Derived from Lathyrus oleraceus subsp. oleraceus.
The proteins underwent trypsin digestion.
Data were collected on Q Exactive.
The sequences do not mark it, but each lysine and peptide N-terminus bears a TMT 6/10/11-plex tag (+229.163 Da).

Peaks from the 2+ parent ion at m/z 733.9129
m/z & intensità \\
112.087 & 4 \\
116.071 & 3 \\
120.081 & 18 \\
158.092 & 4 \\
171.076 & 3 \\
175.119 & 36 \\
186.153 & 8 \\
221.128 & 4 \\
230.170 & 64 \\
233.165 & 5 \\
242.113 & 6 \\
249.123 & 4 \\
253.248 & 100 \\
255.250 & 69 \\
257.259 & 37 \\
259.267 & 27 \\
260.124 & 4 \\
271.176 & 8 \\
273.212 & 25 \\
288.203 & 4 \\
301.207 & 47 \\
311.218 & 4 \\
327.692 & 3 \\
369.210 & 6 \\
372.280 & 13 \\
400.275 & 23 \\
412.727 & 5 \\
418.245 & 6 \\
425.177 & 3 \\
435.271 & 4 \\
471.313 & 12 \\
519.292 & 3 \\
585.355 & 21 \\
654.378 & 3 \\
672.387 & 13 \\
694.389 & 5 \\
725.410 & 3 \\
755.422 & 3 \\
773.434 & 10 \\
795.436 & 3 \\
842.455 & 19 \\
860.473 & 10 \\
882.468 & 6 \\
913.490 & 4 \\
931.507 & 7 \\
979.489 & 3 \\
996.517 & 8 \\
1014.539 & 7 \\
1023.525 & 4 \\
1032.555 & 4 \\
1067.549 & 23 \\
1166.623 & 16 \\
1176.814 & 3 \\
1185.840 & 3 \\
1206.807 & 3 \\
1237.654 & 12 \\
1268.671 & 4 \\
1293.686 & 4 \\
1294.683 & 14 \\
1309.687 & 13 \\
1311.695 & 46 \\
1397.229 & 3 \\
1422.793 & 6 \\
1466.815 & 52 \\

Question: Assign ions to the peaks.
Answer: y1 at 175.119; y2 at 288.203; y3 at 435.271; y6 at 694.389; y7 at 795.436; y8 at 882.468; y9 at 996.517; y10 at 1067.549; y11 at 1166.623; b1 at 301.207; b2 at 400.275; b3 at 471.313; b4 at 585.355; b5 at 672.387; b6 at 773.434; b7 at 860.473; b8 at 931.507; b9 at 1032.555; y1-NH3 at 158.092; y2-NH3 at 271.176; y3-NH3 at 418.245; y4-NH3 at 519.292; y9-NH3 at 979.489; b5-H2O at 654.378; b6-H2O at 755.422; b7-H2O at 842.455; b8-H2O at 913.490; b9-H2O at 1014.539; a1 at 273.212; a2 at 372.280; precursor at 1466.815; int. TF-CO at 221.128; int. TSA-H2O at 242.113; int. TF at 249.123; int. TSA at 260.124; R-NH3 immonium at 112.087; F immonium at 120.081; intact tag at 230.170

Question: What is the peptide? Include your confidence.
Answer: AVANSTSATFLR (prob. 99%)

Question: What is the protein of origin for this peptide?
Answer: 26S proteasome regulatory subunit 4 A (KIW84_031837, A0A9D5AVR9, Pisum sativum), residues 244 to 255 (not unique: other genes encoding it, 1).

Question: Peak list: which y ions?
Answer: y1, y2, y3, y6, y7, y8, y9, y10 and y11.

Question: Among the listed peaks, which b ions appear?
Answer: b1, b2, b3, b4, b5, b6, b7, b8 and b9.

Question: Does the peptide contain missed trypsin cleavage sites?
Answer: Zero.